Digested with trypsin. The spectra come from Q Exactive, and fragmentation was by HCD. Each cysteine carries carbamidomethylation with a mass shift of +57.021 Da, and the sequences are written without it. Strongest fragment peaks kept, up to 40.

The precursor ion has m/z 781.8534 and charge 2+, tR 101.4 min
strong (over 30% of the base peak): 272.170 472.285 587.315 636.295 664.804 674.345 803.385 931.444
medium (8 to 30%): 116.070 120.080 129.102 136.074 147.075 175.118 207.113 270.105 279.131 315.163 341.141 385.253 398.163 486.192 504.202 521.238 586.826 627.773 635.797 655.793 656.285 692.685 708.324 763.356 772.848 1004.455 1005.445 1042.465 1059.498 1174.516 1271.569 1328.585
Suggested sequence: FSGPDQQESDSIPR
Estimated confidence: firm
Formula: C65H99N19O26 | Calculated mass: 1561.7009 Da | Precursor mass error: -5.5 ppm | Explained intensity: 83% | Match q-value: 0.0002 | Observed mass: 1561.692 Da | Order not fixed by the main ion series: none
Peaks accounted for: 120.080 = imm(F), 175.118 = y1, 207.113 = a2, 270.105 = internal-GPD, 272.170 = y2, 341.141 = internal-PDQ, 385.253 = y3, 398.163 = internal-GPDQ, 472.285 = y4, 486.192 = b5-H2O, 504.202 = b5, 587.315 = y5, 627.773 = y11-NH3^2, 636.295 = y11^2, 655.793 = y12-H2O^2, 656.285 = y12-NH3^2, 664.804 = y12^2, 674.345 = y6, 708.324 = y13^2, 772.848 = precursor-H2O^2, 803.385 = y7, 931.444 = y8, 1042.465 = y9-NH3, 1059.498 = y9, 1174.516 = y10, 1271.569 = y11, 1328.585 = y12